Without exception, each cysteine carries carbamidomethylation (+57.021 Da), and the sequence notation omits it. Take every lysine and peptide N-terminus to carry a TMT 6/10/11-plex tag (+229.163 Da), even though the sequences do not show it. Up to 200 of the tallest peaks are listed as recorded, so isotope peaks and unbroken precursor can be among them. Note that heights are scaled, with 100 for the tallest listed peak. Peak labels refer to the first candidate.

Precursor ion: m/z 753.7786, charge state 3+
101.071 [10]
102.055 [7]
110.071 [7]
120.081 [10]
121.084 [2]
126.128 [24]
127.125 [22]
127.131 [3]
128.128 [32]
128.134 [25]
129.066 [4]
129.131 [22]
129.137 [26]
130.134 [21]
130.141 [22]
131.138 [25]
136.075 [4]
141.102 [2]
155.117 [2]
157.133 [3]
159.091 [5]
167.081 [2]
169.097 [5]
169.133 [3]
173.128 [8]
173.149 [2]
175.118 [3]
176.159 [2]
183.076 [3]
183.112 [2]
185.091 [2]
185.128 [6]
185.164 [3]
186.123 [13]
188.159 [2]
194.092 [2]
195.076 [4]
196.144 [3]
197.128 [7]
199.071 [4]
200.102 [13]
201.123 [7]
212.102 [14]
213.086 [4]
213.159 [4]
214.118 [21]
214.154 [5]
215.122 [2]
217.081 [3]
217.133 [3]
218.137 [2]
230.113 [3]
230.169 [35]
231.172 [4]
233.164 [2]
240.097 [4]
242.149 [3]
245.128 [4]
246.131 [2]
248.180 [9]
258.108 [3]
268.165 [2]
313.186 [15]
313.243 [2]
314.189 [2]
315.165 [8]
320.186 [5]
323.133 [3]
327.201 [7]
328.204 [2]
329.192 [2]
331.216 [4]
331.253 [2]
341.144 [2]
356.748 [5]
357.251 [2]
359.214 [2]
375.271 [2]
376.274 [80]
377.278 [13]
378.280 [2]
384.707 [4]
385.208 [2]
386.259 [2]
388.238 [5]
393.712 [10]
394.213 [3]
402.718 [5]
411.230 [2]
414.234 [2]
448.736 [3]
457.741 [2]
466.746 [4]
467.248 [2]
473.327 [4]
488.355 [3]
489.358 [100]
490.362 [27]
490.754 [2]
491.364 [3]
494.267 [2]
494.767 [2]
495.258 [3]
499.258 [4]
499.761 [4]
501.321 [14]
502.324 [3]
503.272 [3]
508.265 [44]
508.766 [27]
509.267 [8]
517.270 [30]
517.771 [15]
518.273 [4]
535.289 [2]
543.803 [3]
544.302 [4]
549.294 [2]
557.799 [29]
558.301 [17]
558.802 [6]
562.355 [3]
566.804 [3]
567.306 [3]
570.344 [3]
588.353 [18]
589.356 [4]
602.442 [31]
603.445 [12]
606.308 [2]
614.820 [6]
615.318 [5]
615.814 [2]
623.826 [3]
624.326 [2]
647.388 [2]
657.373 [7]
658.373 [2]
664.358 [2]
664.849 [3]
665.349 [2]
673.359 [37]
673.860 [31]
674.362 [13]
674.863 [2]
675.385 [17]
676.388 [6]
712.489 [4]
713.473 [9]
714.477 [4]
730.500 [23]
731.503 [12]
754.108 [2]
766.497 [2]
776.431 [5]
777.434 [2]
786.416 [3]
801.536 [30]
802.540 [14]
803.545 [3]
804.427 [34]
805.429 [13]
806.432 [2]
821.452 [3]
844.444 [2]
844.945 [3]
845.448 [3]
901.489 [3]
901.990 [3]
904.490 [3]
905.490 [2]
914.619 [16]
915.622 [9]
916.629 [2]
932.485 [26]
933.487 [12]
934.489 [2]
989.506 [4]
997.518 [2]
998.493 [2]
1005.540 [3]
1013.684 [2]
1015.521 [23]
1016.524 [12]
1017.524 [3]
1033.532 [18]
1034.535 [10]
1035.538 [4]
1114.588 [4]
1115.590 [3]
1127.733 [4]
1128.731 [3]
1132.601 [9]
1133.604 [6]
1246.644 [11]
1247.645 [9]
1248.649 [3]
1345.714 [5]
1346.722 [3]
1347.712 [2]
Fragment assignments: 376.27 y1 +K, 489.36 y2 +L, 602.44 y3 +I, 730.50 y4 +Q, 801.54 y5 +A, 914.62 y6 +L, 1013.68 y7 +V, 1127.73 y8 +N, 331.22 b1 +T, 388.24 b2 +G, 501.32 b3 +L, 588.35 b4 +S, 675.39 b5 +S, 804.43 b6 +E, 932.49 b7 +Q, 1033.53 b8 +T, 1132.60 b9 +V, 1246.64 b10 +N, 1345.71 b11 +V, 712.49 y4-H2O, 713.47 y4-NH3, 570.34 b4-H2O, 657.37 b5-H2O, 786.42 b6-H2O, 1015.52 b8-H2O, 1114.59 b9-H2O, 473.33 a3, 647.39 a5, 776.43 a6, 904.49 a7, 1005.54 a8, 157.13 internal LA-CO, 173.13 internal LS-CO, 183.11 internal LS-H2O, 185.13 internal LA, 185.16 internal VL-CO, 186.12 internal VN-CO, 199.07 internal SE-H2O, 200.10 internal AQ, 201.12 internal LS, 212.10 internal QT-H2O, 213.16 internal VL, 214.12 internal VN, 214.15 internal QI-CO, 217.08 internal SE, 230.11 internal QT, 240.10 internal EQ-H2O, 242.15 internal QI, 258.11 internal EQ, 313.19 internal VNV, 315.17 internal TVN, 327.20 internal NVL, 414.23 internal TVNV, 101.07 Imm-Q, 102.06 Imm-E, 230.17 tag ion, 126.13 tag reporter, 127.13 tag reporter, 127.13 tag reporter, 128.13 tag reporter, 128.13 tag reporter, 129.13 tag reporter, 129.14 tag reporter, 130.13 tag reporter, 130.14 tag reporter, 131.14 tag reporter, 215.12 internal VN isotope, 231.17 tag ion isotope, 314.19 internal VNV isotope, 328.20 internal NVL isotope, 377.28 y1 isotope, 378.28 y1 2nd isotope, 490.36 y2 isotope, 491.36 y2 2nd isotope, 502.32 b3 isotope, 589.36 b4 isotope, 603.45 y3 isotope, 658.37 b5-H2O isotope, 676.39 b5 isotope, 714.48 y4-NH3 isotope, 731.50 y4 isotope, 777.43 a6 isotope, 802.54 y5 isotope, 803.55 y5 2nd isotope, 805.43 b6 isotope, 806.43 b6 2nd isotope, 905.49 a7 isotope, 915.62 y6 isotope, 916.63 y6 2nd isotope, 933.49 b7 isotope, 934.49 b7 2nd isotope, 1016.52 b8-H2O isotope, 1017.52 b8-H2O 2nd isotope, 1034.54 b8 isotope, 1035.54 b8 2nd isotope, 1115.59 b9-H2O isotope, 1128.73 y8 isotope, 1133.60 b9 isotope, 1247.65 b10 isotope, 1248.65 b10 2nd isotope, 1346.72 b11 isotope
Proposed sequence: TGLSSEQTVNVLAQILK (0.99)
Modifications: only the fixed ones
Formula: C94[13C]8H177N23[15N]2O31
Theoretical neutral mass: 2258.3251 Da
Precursor mass error: -4.9 ppm
Explained intensity: 68%
Backbone bonds with an ion: 16 of 16
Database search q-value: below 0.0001
Precursor neutral mass: 2258.314 Da

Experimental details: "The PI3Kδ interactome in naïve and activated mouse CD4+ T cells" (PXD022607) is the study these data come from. Source species: Mus musculus. Digestion: trypsin. Instrument and fragmentation method: Q Exactive Plus, HCD.